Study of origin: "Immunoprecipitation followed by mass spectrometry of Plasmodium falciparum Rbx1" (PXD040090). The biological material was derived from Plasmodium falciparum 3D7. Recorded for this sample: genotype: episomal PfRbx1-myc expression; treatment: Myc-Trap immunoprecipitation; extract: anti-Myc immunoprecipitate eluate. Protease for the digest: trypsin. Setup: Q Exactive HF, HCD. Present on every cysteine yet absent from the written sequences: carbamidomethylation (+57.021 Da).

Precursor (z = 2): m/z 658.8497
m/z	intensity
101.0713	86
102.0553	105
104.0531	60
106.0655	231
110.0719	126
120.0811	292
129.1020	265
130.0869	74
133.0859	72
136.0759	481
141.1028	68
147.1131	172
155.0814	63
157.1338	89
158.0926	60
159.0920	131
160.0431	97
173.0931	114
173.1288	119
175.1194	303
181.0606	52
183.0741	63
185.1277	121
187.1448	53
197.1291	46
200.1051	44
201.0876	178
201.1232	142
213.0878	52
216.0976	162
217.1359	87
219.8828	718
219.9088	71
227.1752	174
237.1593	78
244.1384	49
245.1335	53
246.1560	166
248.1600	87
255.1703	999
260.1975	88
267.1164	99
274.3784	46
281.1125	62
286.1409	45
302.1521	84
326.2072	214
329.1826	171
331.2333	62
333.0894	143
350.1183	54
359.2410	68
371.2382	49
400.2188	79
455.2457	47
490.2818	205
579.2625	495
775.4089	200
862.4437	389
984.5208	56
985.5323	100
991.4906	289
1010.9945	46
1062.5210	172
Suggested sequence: (fo)-ILAESDGIMIAR
How sure: 0.85
Close rivals: none in contention
Modified residues: formylation on the N-terminus | Error: +3.2 ppm | Matched intensity: 38% | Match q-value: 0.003 | Taxon: Plasmodium falciparum
Fragment matches: immonium E (102.0553), immonium M (104.0531), y1-NH3 (158.0926), y1 (175.1194), a2 (227.1752), b2-H2O (237.1593), y2 (246.1560), b2 (255.1703), int. DGI (286.1409), int. GIM (302.1521), b3 (326.2072), y3 (359.2410), b4 (455.2457), y4 (490.2818), y7 (775.4089), y8 (862.4437), y9 (991.4906), y10 (1062.5210)